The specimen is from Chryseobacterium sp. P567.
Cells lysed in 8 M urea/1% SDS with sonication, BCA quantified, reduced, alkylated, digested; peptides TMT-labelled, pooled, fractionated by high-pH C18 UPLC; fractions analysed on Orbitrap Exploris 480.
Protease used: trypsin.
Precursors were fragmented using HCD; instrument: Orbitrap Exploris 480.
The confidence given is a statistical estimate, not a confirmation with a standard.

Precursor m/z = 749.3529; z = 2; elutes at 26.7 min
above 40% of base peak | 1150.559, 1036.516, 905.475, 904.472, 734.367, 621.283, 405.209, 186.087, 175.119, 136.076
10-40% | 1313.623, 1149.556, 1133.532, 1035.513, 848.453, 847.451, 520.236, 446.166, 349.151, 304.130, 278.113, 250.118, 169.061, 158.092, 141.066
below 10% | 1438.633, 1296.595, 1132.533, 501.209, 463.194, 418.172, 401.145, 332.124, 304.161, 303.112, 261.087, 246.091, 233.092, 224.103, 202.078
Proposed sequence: ANYNMGLITDTER (almost certain, 99%)
Modified residues: none
Elemental formula: C62H100N18O23S
Precursor error: -1.1 ppm
Cleavages seen: 11 of 12
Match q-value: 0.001
Peaks accounted for: 136.076 immonium Y | 158.092 a2 | 169.061 b2-NH3 | 175.119 y1 | 186.087 b2 | 246.091 int NM | 250.118 int NY-CO | 278.113 int NY | 303.112 int NMG | 304.161 y2 | 332.124 b3-NH3 | 349.151 b3 | 405.209 y3 | 446.166 b4-NH3 | 463.194 b4 | 520.236 y4 | 621.283 y5 | 734.367 y6 | 847.451 y7 | 904.472 y8 | 1035.513 y9 | 1132.533 y10-NH3 | 1149.556 y10